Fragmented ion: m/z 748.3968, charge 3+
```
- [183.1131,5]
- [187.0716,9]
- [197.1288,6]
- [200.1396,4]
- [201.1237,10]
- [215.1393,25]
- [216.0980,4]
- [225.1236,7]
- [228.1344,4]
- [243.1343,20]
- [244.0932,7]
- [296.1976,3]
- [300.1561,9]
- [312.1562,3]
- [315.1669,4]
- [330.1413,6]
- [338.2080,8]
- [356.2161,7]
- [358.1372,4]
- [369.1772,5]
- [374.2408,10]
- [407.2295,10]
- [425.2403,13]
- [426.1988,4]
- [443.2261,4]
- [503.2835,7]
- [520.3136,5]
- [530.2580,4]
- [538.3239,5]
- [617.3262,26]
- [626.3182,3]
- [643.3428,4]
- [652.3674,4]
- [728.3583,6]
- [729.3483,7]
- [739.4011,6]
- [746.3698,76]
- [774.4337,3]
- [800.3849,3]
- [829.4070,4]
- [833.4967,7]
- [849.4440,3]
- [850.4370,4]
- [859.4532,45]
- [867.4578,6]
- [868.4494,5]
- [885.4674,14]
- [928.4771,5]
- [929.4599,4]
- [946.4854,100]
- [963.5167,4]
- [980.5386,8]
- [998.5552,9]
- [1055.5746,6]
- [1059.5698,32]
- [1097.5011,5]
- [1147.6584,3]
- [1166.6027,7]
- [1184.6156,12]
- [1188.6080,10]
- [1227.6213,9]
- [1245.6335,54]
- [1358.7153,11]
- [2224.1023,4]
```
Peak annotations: 946.4854 y8; 746.3698 y6; 1245.6335 y11; 859.4532 y7; 1059.5698 y9; 617.3262 y5; 215.1393 a2; 243.1343 b2; 885.4674 b8; 425.2403 b4-H2O; 1184.6156 b11; 1358.7153 y12; 201.1237 internal-LS; 374.2408 y3; 1188.6080 y10; 1227.6213 y11-H2O; 187.0716 internal-GE; 998.5552 b9; 300.1561 internal-IGE; 980.5386 b9-H2O; 338.2080 b3-H2O; 1166.6027 b11-H2O; 356.2161 b3; 729.3483 y6-NH3; 225.1236 b2-H2O; 244.0932 internal-EN; 503.2835 y4; 728.3583 y6-H2O; 330.1413 internal-NSQ; 739.4011 b7-H2O; 1055.5746 b10; 867.4578 b8-H2O; 928.4771 y8-H2O; 868.4494 b8-NH3; 538.3239 b5-H2O; 183.1131 internal-LS-H2O; 216.0980 internal-SQ; 228.1344 internal-LN; 315.1669 internal-SLN; 200.1396 internal-LN-CO; 929.4599 y8-NH3; 652.3674 b6-H2O; 358.1372 internal-NEN; 443.2261 internal-LNSQ
What it could be:
1. ELLSLNSQIGELSIENENLK	very high, 99%
Mods: none
Elemental formula: C96H163N25O36
Precursor error: -0.3 ppm
Intensity explained: 88%
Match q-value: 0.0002
Protein match: Protein SPA2 (SPA2, P23201)
Residues: 351-370
Measured neutral mass: 2242.169 Da
Order not shown by the fragments: E1-L2, S4-Q8, N18-K20

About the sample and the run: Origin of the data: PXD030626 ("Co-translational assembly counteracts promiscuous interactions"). The biological material was derived from Saccharomyces cerevisiae. The sample: material: affinity pull-down eluate. The enzyme used for digestion was trypsin. These spectra were measured on Orbitrap Fusion Lumos. These are deconvoluted peaks, so an ion of higher charge, the precursor included, can appear at its 1+ m/z.